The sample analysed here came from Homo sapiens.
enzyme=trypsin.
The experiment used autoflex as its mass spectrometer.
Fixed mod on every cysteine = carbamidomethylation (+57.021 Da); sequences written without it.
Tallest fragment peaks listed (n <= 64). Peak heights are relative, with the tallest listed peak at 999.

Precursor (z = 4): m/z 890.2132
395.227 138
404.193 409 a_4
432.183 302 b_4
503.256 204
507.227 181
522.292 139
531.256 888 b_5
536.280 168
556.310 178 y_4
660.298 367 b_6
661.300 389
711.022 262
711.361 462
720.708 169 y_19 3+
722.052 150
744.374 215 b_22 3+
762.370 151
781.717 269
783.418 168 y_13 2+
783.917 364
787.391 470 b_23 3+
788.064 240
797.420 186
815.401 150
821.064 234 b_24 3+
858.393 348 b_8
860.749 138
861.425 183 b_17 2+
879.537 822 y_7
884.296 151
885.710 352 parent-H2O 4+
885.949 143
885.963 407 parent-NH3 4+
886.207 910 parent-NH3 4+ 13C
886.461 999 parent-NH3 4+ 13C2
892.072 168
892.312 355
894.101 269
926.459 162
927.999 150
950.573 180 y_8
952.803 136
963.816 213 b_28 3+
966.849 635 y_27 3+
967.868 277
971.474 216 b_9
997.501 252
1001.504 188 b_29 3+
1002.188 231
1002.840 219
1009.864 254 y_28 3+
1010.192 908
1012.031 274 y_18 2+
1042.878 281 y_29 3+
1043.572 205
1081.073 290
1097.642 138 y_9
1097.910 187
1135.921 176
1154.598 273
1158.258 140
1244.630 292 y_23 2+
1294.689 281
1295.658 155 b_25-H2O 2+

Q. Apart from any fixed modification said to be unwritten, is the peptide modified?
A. None.

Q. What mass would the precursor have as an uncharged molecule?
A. Neutral mass: 3556.824 Da; formula: (m/z − 1.00728) × 4.

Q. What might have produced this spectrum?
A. PGNYVEPTIVTGLGHDASIAHTETFAPILYVFK (prob. 99%)

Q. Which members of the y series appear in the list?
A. y4, y7, y8, y9, y13, y18, y19, y23, y27, y28 and y29.

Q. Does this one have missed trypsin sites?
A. No site was missed.

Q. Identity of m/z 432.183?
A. The signal at m/z 432.183 is annotated b_4: the first 4 residues (PGNY), charge 1+.